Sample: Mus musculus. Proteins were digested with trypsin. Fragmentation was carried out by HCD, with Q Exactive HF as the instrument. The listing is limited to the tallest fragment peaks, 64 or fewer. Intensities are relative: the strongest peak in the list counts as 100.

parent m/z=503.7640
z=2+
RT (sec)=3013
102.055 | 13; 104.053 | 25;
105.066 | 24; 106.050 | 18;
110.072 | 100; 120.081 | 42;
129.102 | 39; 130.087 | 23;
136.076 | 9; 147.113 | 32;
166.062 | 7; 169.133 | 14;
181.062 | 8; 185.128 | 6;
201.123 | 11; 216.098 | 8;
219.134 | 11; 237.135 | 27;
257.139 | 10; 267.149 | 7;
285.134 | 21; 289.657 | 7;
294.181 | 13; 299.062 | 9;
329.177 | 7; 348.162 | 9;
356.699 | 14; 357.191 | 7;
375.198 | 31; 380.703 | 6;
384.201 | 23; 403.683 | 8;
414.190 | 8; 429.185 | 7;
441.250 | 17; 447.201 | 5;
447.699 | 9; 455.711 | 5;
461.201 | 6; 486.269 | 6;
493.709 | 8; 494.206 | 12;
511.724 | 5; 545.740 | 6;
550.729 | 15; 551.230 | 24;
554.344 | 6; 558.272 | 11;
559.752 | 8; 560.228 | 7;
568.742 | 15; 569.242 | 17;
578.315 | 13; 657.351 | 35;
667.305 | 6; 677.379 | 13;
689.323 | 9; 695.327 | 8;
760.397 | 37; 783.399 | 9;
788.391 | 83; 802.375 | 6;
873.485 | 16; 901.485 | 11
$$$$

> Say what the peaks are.
m/z 104.053: imm(M)
m/z 106.050: y1
m/z 201.123: y2-H2O
m/z 219.134: y2
m/z 329.177: b6²⁺
m/z 554.344: b5
m/z 657.351: b6
m/z 760.397: a7
m/z 788.391: b7
m/z 873.485: a8
m/z 901.485: b8

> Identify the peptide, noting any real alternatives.
1) VQRAVCMLS | 0.95

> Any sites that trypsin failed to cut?
1; cleavage was missed after R3.

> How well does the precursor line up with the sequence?
The m/z should be 503.7623 in theory, so the error is +3.5 ppm.